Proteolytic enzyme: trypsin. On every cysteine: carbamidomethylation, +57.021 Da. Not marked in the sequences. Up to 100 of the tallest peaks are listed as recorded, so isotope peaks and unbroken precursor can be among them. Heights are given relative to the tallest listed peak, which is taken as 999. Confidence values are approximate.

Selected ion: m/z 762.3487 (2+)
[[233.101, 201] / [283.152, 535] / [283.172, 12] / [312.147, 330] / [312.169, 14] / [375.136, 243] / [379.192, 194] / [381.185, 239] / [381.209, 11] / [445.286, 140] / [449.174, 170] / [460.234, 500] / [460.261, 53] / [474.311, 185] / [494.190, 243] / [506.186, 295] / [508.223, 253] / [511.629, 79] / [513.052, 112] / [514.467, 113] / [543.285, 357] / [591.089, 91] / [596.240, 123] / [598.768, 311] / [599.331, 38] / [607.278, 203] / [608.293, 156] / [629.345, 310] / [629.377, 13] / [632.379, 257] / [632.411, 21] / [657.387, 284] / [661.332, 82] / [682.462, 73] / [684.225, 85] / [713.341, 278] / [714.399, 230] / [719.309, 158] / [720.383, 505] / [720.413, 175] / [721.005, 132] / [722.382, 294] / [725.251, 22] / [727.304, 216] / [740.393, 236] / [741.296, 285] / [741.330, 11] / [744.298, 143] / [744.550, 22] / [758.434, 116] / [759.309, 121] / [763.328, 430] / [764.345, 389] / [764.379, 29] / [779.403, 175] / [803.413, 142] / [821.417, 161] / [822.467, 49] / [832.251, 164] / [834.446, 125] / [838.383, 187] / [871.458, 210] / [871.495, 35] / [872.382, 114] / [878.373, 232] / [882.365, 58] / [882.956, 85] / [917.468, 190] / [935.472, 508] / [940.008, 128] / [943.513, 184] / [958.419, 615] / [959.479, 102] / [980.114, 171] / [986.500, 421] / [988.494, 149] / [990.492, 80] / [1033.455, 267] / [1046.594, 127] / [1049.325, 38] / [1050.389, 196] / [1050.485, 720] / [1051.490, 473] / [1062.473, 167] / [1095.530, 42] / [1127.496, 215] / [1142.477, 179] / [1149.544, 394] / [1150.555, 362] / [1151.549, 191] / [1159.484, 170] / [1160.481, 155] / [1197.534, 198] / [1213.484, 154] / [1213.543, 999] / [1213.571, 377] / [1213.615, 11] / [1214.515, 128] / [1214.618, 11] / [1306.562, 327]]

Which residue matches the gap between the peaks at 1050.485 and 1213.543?
The interval measures 163.058 and matches tyrosine (Y), residue mass 163.063.

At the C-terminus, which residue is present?
R, that is, arginine.

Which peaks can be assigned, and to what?
1213.543 y10+, 1050.485 y9+, 935.472 y8+, 720.383 y6+, 1051.490 y9+ isotope, 1149.544 y10-CH4SO+, 1150.555 y10-CH4SO+ isotope, 543.285 y5-CH4SO+, 598.768 y10-NH3++, 1033.455 y9-NH3+, 508.223 y4+, 494.190 int YDNT, 1127.496 b9-H2O+, 871.458 y8-CH4SO+, 607.278 y5+, 1151.549 y10-CH4SO+ 2nd isotope, 917.468 y8-H2O+, 821.417 y7+, 803.413 y7-H2O+

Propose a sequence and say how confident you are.
FYYDNTLVEGM[+15.9949]R [99%]

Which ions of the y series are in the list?
y4, y5, y6, y7, y8, y9 and y10.

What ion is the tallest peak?
m/z 1213.543: y10+, the last 10 residues (YDNTLVEGMR), charge 1+.

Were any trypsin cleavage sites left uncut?
Missed sites: 0.

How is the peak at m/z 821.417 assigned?
Peak at m/z 821.417, assigned y7+: the last 7 residues (TLVEGMR), charge 1+.